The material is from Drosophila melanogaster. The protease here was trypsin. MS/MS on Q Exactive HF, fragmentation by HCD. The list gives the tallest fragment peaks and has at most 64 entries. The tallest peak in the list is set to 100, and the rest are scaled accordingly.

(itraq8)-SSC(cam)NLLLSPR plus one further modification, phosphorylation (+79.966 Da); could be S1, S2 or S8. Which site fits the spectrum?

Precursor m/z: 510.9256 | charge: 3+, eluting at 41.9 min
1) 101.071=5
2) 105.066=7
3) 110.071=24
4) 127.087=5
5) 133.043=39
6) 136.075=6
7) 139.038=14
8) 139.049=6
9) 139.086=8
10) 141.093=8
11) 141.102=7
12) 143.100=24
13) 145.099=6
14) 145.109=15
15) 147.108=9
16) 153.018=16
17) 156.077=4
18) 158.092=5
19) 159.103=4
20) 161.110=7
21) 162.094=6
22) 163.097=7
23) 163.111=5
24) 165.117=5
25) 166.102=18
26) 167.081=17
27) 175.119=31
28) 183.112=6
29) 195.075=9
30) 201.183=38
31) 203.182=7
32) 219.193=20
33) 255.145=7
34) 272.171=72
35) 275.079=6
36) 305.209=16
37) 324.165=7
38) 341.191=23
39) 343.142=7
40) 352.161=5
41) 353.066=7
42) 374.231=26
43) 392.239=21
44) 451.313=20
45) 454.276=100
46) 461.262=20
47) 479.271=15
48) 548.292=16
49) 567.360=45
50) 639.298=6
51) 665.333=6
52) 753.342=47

When tested against b2 at 479.271, y5 at 665.333 and b4 at 753.342, the placement at S8 holds and the placement at S2 does not. Fits S8, not S1: b1 at 392.239, b2 at 479.271 and b4 at 753.342. The modification is on S8: (itraq8)-SSC(cam)NLLLS(ph)PR.

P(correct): 99%
Fragment ions:
* 133.043 = Imm-C(cam)
* 158.092 = y1-NH3
* 175.119 = y1
* 255.145 = y2-NH3
* 272.171 = y2
* 275.079 = internal C(cam)N
* 305.209 = whole tag
* 324.165 = y5-H2O^2
* 341.191 = y3-H3PO4
* 392.239 = b1
* 454.276 = y4-H3PO4
* 461.262 = b2-H2O
* 479.271 = b2
* 567.360 = y5-H3PO4
* 639.298 = b3
* 665.333 = y5
* 753.342 = b4